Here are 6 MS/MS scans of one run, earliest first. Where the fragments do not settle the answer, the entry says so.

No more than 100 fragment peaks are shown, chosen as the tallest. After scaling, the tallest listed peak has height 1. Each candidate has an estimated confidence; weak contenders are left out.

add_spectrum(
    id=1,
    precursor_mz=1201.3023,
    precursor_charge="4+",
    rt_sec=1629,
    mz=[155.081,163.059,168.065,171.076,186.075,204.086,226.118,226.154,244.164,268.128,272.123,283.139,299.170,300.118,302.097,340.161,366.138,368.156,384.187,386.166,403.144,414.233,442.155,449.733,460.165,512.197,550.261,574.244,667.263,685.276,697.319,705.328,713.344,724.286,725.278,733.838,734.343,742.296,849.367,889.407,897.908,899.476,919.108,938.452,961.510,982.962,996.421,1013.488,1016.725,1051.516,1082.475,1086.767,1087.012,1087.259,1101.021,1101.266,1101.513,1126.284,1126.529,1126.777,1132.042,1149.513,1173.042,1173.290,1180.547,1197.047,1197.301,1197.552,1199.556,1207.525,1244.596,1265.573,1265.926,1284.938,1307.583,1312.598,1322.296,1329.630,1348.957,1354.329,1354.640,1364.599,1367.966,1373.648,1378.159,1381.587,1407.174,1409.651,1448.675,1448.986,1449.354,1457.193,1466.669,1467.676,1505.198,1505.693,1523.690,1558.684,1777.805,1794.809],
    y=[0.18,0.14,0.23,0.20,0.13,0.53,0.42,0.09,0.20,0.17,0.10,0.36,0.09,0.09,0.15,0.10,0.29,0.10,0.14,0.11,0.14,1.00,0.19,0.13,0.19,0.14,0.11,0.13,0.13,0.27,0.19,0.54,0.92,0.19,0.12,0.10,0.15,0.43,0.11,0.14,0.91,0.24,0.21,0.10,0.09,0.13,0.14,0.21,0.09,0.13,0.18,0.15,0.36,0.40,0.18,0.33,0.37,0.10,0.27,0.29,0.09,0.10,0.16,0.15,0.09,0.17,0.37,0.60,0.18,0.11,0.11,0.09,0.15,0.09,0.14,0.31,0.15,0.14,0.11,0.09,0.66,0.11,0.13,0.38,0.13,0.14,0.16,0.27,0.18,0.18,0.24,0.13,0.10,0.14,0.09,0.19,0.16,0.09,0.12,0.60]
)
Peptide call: C[Carbamidomethyl]FC[Carbamidomethyl]VEC[Carbamidomethyl]LEVLVGTGTAAEAKLQEPWSC[Carbamidomethyl]YM[Oxidation]C[Carbamidomethyl]LPQRC[Carbamidomethyl]HGVLR with an M+1 precursor, probability 0.25 or C[Carbamidomethyl]FC[Carbamidomethyl]VEC[Carbamidomethyl]LEVLVGTGTAAEAKLQEP[Oxidation]WSC[Carbamidomethyl]YMC[Carbamidomethyl]LPQRC[Carbamidomethyl]HGVLR with an M+1 precursor, probability 0.15 or C[Carbamidomethyl]FC[Carbamidomethyl]VEC[Carbamidomethyl]LEVLVGTGTAAEAKLQEPWSC[Carbamidomethyl]YMC[Carbamidomethyl]LP[Oxidation]QRC[Carbamidomethyl]HGVLR with an M+1 precursor, probability 0.15
Positional isomers that this scan does not fully resolve.
Assigned peaks, assuming the first: 1467.68: y23^2+, 1409.65: b11, 1466.67: b12

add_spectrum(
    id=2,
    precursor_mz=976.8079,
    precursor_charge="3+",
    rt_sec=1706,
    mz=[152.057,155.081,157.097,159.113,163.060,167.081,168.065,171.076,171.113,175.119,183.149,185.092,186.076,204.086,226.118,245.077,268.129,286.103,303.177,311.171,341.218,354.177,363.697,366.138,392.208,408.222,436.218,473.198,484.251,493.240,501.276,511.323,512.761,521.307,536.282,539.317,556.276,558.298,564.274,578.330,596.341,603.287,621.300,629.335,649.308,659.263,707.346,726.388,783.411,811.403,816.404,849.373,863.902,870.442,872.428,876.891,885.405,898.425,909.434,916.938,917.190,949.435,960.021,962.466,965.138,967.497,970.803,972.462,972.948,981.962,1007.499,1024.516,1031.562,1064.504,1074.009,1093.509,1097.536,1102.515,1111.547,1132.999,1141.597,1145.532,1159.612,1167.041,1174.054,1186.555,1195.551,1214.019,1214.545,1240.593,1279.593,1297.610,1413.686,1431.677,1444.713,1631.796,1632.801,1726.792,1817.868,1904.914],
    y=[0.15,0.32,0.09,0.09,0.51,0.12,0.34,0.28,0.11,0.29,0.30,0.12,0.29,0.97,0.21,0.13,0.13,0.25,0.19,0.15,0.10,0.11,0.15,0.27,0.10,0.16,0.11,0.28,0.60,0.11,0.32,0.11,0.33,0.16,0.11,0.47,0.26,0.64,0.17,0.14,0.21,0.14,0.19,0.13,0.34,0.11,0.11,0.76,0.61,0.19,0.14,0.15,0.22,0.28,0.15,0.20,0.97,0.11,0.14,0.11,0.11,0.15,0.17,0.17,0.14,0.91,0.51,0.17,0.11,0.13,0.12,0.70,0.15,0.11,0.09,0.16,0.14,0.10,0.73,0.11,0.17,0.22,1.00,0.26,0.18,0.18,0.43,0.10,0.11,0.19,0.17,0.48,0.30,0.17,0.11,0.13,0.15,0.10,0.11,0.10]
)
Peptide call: none found

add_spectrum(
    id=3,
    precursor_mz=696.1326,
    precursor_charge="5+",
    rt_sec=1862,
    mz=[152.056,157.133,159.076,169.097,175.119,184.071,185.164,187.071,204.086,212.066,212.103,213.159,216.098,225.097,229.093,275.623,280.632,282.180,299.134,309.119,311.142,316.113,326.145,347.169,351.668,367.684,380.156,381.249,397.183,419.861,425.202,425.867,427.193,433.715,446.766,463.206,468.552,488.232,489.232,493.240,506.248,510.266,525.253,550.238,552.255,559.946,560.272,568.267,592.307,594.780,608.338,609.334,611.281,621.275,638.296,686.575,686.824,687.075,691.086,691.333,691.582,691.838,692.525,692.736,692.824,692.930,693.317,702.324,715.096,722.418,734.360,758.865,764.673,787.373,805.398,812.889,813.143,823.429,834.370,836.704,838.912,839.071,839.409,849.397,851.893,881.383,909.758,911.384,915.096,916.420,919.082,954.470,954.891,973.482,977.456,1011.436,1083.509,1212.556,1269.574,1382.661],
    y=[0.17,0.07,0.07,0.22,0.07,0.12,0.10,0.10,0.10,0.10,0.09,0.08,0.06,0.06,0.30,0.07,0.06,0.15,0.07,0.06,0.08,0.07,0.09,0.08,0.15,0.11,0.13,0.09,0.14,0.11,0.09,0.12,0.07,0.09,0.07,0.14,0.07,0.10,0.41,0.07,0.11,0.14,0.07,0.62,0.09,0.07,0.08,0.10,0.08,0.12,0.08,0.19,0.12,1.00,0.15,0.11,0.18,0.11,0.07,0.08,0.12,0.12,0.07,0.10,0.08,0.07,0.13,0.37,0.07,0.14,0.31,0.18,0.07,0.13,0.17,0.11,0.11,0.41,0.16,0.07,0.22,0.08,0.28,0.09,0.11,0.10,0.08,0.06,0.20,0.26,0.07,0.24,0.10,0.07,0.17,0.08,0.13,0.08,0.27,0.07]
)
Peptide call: NNPAIVIIGNN[Deamidated]GQIHYDHQNDGASQALASC[Carbamidomethyl]QR, probability 0.60 or NNPAIVIIGNNGQIHYDHQN[Deamidated]DGASQALASC[Carbamidomethyl]QR, probability 0.10 or NNPAIVIIGN[Deamidated]NGQIHYDHQNDGASQALASC[Carbamidomethyl]QR, probability 0.10
Positional isomers that this scan does not fully resolve.
Assigned peaks, assuming the first: 175.12: y1, 463.21: y3, 550.24: y4, 275.62: y4^2+, 621.28: y5, 311.14: y5^2+, 734.36: y6, 367.68: y6^2+, 805.40: y7, 881.38: y24^3+, 919.08: y25^3+, 229.09: b2, 326.15: b3, 397.18: b4, 510.27: b5, 609.33: b6, 722.42: b7, 915.10: b26^3+, 212.07: b2-NH3, 309.12: b3-NH3, 380.16: b4-NH3, 493.24: b5-NH3, 592.31: b6-NH3, 692.53: precursor-H2O^5+, 216.10: int GAS, 282.18: int PAI, 381.25: int PAIV

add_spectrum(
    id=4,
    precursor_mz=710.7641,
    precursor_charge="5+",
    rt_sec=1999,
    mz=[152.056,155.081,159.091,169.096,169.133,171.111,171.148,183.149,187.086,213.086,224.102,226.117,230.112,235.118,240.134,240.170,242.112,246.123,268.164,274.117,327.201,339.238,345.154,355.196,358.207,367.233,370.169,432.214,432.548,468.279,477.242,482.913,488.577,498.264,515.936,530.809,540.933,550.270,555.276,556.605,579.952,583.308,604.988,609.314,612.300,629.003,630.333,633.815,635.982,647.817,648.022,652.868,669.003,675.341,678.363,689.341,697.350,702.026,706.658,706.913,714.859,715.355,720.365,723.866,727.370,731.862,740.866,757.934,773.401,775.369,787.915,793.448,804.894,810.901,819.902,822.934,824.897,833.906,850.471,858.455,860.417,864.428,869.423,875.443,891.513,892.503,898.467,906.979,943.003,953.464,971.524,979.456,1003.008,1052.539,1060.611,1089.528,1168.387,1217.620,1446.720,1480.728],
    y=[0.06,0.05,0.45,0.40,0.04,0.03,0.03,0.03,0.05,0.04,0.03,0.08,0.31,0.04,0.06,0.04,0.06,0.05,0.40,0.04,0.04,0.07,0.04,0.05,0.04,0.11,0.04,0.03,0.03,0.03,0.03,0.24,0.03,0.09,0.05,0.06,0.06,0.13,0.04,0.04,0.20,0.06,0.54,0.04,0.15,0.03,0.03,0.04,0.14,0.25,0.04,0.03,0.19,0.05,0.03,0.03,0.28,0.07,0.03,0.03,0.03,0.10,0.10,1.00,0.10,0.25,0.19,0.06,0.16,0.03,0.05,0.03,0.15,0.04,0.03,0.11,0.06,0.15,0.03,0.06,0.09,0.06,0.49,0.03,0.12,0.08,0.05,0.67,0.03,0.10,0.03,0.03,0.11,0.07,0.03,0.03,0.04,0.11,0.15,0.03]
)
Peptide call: KINNAHTIGC[Carbamidomethyl]NAVSWAPAVVPGSLIDHPSGQKPN, probability 0.98
Order not shown by the fragments: K1-H6, T7-I8, G9-C10, G22-I25, P28-Q31, P33-N34
Assigned peaks: 230.11: y2, 358.21: y3, 727.37: y7, 864.43: y8, 979.46: y9, 675.34: y13^2+, 1446.72: y14, 723.87: y14^2+, 482.91: y14^3+, 773.40: y15^2+, 515.94: y15^3+, 822.93: y16^2+, 858.46: y17^2+, 906.98: y18^2+, 604.99: y18^3+, 678.36: b6, 892.50: b8, 555.28: b10^2+, 612.30: b11^2+, 647.82: b12^2+, 432.21: b12^3+, 697.35: b13^2+, 1480.73: b14, 740.87: b14^2+, 833.91: b15^2+, 869.42: b16^2+, 579.95: b16^3+, 953.46: b18^2+, 635.98: b18^3+, 1003.01: b19^2+, 669.00: b19^3+, 1052.54: b20^2+, 702.03: b20^3+, 213.09: y2-NH3, 714.86: y14-H2O^2+, 715.36: y14-NH3^2+, 898.47: y18-NH3^2+, 731.86: b14-H2O^2+, 824.90: b15-H2O^2+, 860.42: b16-H2O^2+, 155.08: int PG, 169.10: int AP, 171.11: int IG, 224.10: int PGS-H2O, 235.12: int HP, 240.13: int APA, 242.11: int PGS, 246.12: int SW-CO, 268.16: int PAV, 274.12: int SW, 345.15: int SWA, 355.20: int PGSL, 367.23: int PAVV, 370.17: int PSGQ, 468.28: int PGSLI, 498.26: int PSGQK, 583.31: int PGSLID, 159.09: imm W, 432.55: b12^3+ 13C

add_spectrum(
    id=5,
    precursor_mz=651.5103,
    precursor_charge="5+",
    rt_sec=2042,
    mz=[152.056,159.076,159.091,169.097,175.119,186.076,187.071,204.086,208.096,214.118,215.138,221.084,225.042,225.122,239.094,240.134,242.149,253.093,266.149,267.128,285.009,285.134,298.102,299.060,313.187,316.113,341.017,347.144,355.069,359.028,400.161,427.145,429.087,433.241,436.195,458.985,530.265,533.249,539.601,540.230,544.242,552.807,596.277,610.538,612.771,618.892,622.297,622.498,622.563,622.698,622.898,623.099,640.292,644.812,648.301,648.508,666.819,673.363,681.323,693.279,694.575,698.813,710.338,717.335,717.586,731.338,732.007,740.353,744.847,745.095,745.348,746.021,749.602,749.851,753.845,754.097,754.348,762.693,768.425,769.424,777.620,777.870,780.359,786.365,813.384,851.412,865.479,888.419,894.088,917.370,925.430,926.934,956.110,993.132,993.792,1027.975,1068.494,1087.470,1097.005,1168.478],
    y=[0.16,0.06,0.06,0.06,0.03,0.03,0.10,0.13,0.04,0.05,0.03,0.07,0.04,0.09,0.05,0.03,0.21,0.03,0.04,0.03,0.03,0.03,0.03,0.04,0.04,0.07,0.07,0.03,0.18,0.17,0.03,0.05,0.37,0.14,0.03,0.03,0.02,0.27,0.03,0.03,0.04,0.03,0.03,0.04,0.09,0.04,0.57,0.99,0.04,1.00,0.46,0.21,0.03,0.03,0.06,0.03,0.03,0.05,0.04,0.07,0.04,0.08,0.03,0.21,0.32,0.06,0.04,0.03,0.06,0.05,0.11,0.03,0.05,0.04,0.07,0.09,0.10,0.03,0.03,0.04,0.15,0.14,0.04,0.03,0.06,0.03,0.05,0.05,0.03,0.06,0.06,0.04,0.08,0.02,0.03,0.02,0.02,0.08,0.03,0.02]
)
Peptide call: LRIQGEEIVFHDLNLT[Phospho]AHGISHC[Carbamidomethyl]PTC[Carbamidomethyl]R, probability 0.55
Assigned peaks: 175.12: y1, 436.20: y3, 533.25: y4, 267.13: y4^2+, 693.28: y5, 347.14: y5^2+, 917.37: y7, 1087.47: y9, 544.24: y9^2+, 612.77: y10^2+

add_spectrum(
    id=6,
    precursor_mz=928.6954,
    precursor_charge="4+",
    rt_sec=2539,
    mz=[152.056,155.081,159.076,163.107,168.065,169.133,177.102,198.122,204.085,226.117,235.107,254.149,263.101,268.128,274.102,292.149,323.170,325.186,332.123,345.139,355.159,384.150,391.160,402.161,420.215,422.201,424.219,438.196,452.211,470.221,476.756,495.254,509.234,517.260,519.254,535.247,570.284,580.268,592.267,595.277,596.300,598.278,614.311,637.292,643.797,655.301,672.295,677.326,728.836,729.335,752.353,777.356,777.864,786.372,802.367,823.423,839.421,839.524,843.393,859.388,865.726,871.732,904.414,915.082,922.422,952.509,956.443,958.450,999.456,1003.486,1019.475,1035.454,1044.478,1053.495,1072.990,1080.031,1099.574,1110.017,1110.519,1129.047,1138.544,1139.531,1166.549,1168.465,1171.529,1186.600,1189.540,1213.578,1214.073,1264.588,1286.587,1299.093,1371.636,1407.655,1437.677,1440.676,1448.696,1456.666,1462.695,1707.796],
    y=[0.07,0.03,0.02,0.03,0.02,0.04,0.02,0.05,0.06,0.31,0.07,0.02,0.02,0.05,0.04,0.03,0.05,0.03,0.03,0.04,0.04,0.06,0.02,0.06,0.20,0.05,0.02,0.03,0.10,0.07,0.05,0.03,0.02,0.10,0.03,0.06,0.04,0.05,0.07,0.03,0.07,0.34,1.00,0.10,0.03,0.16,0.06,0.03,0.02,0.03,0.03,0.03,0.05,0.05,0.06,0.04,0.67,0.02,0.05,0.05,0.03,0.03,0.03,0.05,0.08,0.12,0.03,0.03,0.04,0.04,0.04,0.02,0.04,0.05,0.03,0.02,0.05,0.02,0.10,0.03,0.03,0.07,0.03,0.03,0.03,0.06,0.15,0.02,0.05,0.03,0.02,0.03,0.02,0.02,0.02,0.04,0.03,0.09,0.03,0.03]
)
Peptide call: none found

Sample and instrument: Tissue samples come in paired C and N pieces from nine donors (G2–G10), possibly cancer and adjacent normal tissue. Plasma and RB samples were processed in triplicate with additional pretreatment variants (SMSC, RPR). Proteins were cut into peptides with trypsin. The data were collected using HCD fragmentation.